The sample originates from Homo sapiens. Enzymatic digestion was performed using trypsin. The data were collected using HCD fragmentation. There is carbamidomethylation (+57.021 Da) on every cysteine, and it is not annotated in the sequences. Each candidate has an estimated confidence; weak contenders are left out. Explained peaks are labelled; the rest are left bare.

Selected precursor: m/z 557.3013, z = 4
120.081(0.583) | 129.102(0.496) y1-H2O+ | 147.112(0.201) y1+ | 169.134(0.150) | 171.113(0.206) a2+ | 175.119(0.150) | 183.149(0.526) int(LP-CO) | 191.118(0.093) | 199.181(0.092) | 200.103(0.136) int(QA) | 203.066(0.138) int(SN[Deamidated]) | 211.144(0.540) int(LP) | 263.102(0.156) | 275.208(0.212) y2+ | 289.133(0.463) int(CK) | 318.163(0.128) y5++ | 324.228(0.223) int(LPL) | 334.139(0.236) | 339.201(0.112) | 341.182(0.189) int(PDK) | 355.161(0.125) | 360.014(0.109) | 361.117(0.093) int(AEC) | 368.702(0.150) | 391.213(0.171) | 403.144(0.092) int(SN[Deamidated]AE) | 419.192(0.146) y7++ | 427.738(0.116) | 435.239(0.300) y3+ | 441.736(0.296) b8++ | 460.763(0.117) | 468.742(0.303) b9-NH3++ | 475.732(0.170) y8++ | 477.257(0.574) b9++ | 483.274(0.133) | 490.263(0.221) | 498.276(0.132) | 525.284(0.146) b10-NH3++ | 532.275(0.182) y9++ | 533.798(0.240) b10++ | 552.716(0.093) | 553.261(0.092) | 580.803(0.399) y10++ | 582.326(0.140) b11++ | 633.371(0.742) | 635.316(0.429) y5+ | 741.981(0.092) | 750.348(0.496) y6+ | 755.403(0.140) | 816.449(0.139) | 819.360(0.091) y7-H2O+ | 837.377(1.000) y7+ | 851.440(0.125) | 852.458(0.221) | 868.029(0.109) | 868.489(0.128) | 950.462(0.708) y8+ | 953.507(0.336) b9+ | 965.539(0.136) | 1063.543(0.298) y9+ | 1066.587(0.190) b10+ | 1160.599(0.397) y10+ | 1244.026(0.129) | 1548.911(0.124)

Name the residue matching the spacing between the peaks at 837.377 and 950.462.
Between the peaks lies a gap of 113.085, matching leucine or isoleucine (L/I), for which the residue mass is 113.084.

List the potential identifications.
TPDKLQQAALPLLSN[Deamidated]AECKK (firm)